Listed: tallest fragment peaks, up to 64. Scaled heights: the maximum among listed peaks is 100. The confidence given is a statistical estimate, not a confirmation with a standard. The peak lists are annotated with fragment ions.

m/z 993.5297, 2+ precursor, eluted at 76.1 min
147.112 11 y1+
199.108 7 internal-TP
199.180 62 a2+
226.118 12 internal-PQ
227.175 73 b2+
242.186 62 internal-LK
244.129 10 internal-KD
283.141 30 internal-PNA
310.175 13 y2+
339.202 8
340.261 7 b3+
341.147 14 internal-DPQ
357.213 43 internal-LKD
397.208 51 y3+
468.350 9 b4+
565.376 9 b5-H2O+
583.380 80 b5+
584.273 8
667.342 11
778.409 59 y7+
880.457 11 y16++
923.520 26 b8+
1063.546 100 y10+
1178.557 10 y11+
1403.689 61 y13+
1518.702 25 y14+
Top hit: LILKDPQDPSTPNAVSYK
Probability correct: 99%
Modified residues: none
Chemical formula: C89H144N22O29
Monoisotopic mass: 1985.0470 Da
Precursor error: -1.1 ppm
Explained intensity: 97%
Bond coverage: 10 of 17
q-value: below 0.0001

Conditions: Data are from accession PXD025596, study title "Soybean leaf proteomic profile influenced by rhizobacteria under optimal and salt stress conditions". Taxon: Glycine max. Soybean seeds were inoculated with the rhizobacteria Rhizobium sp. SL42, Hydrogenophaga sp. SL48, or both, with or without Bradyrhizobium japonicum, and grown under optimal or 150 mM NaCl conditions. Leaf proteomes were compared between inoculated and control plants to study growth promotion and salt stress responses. Sample details: material: leaf; setting: growth chamber, vermiculite; time: 28 days after planting. Peptides were produced with trypsin as the protease. Analysis was carried out on Q Exactive HF.